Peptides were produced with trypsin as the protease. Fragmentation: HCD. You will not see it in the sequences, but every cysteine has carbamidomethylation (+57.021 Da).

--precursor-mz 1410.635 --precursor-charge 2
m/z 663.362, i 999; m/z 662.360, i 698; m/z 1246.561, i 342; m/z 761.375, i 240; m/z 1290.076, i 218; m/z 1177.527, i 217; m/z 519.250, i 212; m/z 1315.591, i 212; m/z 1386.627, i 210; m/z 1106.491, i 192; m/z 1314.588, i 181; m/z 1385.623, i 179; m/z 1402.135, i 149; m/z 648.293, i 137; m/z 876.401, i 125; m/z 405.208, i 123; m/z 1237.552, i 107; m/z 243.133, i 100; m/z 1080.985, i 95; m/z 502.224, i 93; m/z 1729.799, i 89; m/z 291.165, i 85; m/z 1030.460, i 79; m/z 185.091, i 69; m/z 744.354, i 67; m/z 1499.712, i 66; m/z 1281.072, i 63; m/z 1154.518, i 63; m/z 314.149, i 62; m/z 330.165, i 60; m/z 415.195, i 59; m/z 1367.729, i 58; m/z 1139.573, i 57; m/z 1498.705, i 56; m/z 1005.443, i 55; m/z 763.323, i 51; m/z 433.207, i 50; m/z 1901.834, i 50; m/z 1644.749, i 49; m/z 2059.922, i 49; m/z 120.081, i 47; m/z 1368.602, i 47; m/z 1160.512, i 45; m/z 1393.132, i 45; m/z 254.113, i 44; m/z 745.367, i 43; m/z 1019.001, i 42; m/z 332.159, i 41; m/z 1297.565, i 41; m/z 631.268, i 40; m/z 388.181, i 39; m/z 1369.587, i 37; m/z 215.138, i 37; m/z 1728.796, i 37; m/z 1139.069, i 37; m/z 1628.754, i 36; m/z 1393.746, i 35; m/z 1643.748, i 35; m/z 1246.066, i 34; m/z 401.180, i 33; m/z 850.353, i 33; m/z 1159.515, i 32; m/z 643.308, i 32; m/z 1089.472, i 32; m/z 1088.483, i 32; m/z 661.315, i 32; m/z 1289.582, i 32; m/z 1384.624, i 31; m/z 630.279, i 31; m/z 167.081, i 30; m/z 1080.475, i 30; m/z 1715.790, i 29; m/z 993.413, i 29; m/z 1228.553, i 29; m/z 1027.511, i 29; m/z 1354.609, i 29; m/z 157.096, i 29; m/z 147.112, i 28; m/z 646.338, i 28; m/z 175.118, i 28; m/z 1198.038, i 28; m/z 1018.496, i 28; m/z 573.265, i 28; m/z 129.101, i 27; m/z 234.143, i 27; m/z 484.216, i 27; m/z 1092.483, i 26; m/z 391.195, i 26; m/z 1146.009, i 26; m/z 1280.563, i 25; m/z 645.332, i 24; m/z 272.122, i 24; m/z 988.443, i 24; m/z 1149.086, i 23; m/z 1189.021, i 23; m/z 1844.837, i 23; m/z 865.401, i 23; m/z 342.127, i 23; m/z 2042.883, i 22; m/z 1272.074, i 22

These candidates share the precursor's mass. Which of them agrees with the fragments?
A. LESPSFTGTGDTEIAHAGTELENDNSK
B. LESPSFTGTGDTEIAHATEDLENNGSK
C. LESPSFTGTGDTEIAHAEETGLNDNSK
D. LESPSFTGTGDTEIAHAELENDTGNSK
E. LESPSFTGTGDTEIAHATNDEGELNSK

B, LESPSFTGTGDTEIAHATEDLENNGSK. Count the b and y ions that match: 16 for A, 24 for B, 16 for C, 17 for D and 17 for E.

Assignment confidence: 0.99
Labelled peaks:
120.081,imm(F)
129.101,y1-H2O
147.112,y1
157.096,internal SP-CO
167.081,internal SP-H2O
185.091,internal SP
215.138,a2
234.143,y2
243.133,b2
254.113,internal SPS-H2O
272.122,internal SPS
291.165,y3
314.149,internal PSF-H2O
330.165,b3
332.159,internal PSF
388.181,y4-NH3
405.208,y4
433.207,internal PSFT
502.224,y5-NH3
519.250,y5
630.279,y6-H2O
631.268,y6-NH3
643.308,b6-H2O
648.293,y6
661.315,b6
744.354,b7-H2O
761.375,y7
876.401,y8
1005.443,y9
1030.460,b20++
1080.475,y21++
1088.483,y10-H2O
1089.472,y10-NH3
1092.483,b11
1106.491,y10
1159.515,y11-H2O
1160.512,y11-NH3
1177.527,y11
1189.021,y23-NH3++
1237.552,y24-NH3++
1246.066,y24++
1280.563,y25-H2O++
1281.072,y25-NH3++
1289.582,y25++
1297.565,y12-NH3
1314.588,y12
1315.591,y12 M+1
1368.602,y13-NH3
1385.623,y13
1386.627,y13 M+1
1402.135,p-NH3++
1498.705,y14
1499.712,y14 M+1
1643.748,b16
1644.749,b16 M+1
1728.796,y16